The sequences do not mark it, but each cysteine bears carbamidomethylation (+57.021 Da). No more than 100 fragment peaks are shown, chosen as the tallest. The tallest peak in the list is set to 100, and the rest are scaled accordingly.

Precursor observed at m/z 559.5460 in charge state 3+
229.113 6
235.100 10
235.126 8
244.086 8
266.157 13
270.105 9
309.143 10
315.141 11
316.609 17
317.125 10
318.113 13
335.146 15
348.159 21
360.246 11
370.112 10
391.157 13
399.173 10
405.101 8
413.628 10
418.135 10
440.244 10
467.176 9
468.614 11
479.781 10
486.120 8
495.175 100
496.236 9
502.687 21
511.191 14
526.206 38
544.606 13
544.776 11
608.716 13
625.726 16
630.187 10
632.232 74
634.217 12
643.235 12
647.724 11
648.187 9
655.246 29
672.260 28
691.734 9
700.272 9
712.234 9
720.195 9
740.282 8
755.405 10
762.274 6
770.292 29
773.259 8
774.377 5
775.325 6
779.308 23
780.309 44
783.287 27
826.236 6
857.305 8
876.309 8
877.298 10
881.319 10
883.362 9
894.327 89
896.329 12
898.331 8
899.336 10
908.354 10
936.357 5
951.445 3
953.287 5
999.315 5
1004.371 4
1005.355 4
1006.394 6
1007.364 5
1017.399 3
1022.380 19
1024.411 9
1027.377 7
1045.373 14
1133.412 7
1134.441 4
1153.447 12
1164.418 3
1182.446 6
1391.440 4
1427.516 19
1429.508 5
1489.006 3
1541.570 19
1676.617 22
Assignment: HLDCEQDFHCCR
Posterior probability: 0.99
Error: -7.6 ppm
Bond coverage: 8 of 11
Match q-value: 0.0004
Cleavage: one end was not made by the enzyme
Order taken from the database: L2-C4, C11-R12
Fragment assignments: 335.146 is y2 | 348.159 is b3-H2O | 391.157 is internal QDF | 418.135 is internal CEQ | 495.175 is y3 | 502.687 is y7-H2O^2 | 526.206 is b4 | 632.232 is y4 | 647.724 is y9-NH3^2 | 655.246 is b5 | 762.274 is y5-NH3 | 770.292 is y11^2 | 779.308 is y5 | 876.309 is y6-H2O | 877.298 is y6-NH3 | 881.319 is b7-NH3 | 894.327 is y6 | 898.331 is b7 | 1004.371 is y7-H2O | 1005.355 is y7-NH3 | 1022.380 is y7 | 1027.377 is b8-H2O | 1133.412 is y8-H2O | 1182.446 is b9 | 1676.617 is p

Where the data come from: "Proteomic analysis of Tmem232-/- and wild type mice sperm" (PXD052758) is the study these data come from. Sampled organism(s): Mus musculus. Experimental condition: material: sperm from caudal epididymis; time: 8 weeks old; multiplexed genotypes: Tmem232 knockout and wild type. Cleaved with trypsin. The peptides were measured on timsTOF Pro. The software merged each recognised isotope cluster into one peak at charge 1.